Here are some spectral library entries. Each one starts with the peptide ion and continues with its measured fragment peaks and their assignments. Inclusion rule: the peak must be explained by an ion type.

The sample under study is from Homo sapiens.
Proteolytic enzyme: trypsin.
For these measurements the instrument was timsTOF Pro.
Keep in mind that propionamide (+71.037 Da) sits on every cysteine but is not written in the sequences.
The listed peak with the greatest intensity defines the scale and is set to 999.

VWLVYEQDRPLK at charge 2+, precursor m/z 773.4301
258.162 205 a2+
272.175 61 int WL-CO
286.157 508 b2+
300.172 22 int WL
357.252 68 y3+
376.224 33 int LVY
392.185 54 int VYE
399.241 581 b3+
470.312 37 a4+
498.308 162 b4+
505.264 19 int LVYE
513.353 314 y4+
524.777 65 y8++
529.239 20 int EQDR
562.304 98 int WLVY
574.307 72 y9++
610.373 21 y5-H2O+
621.850 24 y10-H2O++
628.379 189 y5+
630.854 377 y10++
661.369 105 b5+
691.374 25 b11-H2O++
715.383 25 y11-NH3++
723.891 259 y11++
724.395 287 y11++ 13C
739.413 33 y6-NH3+
756.435 331 y6+
764.911 39 prec-NH3++
867.466 30 y7-H2O+
868.455 50 y7-NH3+
885.477 447 y7+
1031.522 69 y8-NH3+
1033.513 39 b8+
1048.540 999 y8+
1130.591 60 y9-NH3+
1147.610 590 y9+
1189.590 93 b9+
1242.676 35 y10-H2O+
1260.693 465 y10+
Conf.: firm

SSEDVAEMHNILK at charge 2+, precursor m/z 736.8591
260.194 103 y2+
286.108 190 b3-H2O+
304.113 45 b3+
398.149 94 int EMH
401.133 268 b4-H2O+
419.142 565 b4+
478.256 90 y8++
487.329 142 y4+
500.207 105 b5-H2O+
518.211 311 b5+
585.304 79 y10++
589.249 101 b6+
624.386 407 y5+
640.828 45 y11-H2O++
649.825 295 y11++
693.344 57 y12++
700.281 145 b7-H2O+
727.854 108 prec-H2O++
728.345 75 prec-NH3++
755.425 425 y6+
849.328 64 b8+
884.467 784 y7+
938.473 57 y8-NH3+
955.503 999 y8+
1054.576 233 y9+
1100.436 84 b10+
1169.598 195 y10+
1213.519 151 b11+
1214.512 173 b11+ 13C
1326.613 76 b12+
Conf.: firm